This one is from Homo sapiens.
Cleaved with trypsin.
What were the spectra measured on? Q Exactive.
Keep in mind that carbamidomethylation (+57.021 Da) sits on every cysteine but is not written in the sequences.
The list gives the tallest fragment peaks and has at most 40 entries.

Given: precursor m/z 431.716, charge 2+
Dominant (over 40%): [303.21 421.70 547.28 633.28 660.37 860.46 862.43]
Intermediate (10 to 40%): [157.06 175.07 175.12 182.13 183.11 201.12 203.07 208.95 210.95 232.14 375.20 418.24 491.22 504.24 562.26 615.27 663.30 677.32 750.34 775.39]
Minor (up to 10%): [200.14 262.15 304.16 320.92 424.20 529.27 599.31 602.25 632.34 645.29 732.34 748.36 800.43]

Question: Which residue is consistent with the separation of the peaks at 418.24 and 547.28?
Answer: The distance between the peaks is 129.04, which fits the residue mass of glutamate (E), 129.04.

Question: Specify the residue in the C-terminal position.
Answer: Arginine (R)

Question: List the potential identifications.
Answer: SDLEDKR
Estimated confidence: high

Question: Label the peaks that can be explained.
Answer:
- a2, 175.07
- y1, 175.12
- b2, 203.07
- y2, 303.21
- y3, 418.24
- y4-H2O, 529.27
- y4, 547.28
- y5, 660.37
- y6, 775.39
- p, 862.43